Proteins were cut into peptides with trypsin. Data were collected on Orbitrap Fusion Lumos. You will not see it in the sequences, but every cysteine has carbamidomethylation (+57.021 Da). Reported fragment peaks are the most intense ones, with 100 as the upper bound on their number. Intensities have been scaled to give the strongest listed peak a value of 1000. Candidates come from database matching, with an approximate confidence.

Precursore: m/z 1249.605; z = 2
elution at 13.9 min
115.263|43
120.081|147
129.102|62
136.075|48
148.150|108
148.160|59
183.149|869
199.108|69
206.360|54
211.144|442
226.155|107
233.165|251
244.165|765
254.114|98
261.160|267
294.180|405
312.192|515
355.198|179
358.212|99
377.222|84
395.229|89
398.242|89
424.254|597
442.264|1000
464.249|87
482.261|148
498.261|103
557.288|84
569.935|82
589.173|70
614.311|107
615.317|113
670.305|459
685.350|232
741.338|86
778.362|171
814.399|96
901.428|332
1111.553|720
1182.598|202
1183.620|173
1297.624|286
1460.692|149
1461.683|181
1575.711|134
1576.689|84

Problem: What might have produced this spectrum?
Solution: {"FLPITTSYDYDAPISEAGDPTPK": "99%"}

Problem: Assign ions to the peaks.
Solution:
120.081: immonium F
129.102: y1-H2O
136.075: immonium Y
183.149: internal LP-CO
199.108: internal PT
211.144: internal LP
226.155: y2-H2O
233.165: a2
244.165: y2
261.160: b2
294.180: internal PIT-H2O
312.192: internal PIT
358.212: b3
424.254: y4-H2O
442.264: y4
557.288: y5
614.311: y6
685.350: y7
814.399: y8
901.428: y9
1111.553: y11
1182.598: y12
1297.624: y13
1460.692: y14
1461.683: y14 iso1
1575.711: y15

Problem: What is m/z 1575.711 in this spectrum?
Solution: The signal at m/z 1575.711 is annotated y15: the last 15 residues (DYDAPISEAGDPTPK), charge 1+.

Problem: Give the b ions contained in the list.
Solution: b2 and b3.

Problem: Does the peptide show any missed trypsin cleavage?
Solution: No missed sites.